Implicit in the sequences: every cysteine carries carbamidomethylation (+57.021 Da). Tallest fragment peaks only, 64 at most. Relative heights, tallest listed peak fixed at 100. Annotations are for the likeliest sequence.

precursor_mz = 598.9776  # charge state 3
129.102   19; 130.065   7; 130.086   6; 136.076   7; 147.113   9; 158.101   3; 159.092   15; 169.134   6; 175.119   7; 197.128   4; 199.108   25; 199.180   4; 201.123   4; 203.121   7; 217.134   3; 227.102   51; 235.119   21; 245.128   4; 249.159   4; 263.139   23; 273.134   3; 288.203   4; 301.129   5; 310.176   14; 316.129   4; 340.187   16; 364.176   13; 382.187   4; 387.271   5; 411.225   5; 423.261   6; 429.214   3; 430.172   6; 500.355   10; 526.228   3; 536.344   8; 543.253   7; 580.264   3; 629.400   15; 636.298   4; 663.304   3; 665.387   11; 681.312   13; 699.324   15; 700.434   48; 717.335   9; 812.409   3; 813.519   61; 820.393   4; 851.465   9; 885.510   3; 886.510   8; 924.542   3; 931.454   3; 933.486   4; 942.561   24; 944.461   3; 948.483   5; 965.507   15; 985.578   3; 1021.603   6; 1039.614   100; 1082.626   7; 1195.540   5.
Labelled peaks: 129.10 is y1-H2O | 130.09 is y1-NH3 | 136.08 is Y immonium | 147.11 is y1 | 159.09 is W immonium | 235.12 is b2 | 310.18 is y2 | 364.18 is b3-H2O | 382.19 is b3 | 423.26 is y3 | 429.21 is int. WEL | 430.17 is int. NWE | 536.34 is y4 | 543.25 is int. INWE | 665.39 is y5 | 699.32 is b6-H2O | 717.34 is b6 | 812.41 is b7-H2O | 851.47 is y6 | 944.46 is b8 | 948.48 is y7-NH3 | 965.51 is y7
Plausible peptides:
1. HPFFSTINWELLYK, 0.99
Modifications: none
Theoretical neutral mass: 1793.9141 Da
Precursor error: -1.7 ppm
Bond coverage: 10 of 13
From protein: non-specific serine/threonine protein kinase (NEMVEDRAFT_v1g135493, A7SWM6)
Protein positions: 264-277
Taxon: Nematostella vectensis
Residues the ladder does not order: H1-P2, F4-T6

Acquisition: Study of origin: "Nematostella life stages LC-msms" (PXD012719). Sample from Nematostella vectensis. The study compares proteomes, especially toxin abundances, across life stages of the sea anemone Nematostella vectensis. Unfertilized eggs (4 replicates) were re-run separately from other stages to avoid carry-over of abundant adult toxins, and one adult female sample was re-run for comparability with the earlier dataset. Digestion of the proteins employed trypsin. For these measurements the instrument was Q Exactive. Charge deconvolution was applied to those fragments whose charge was readable.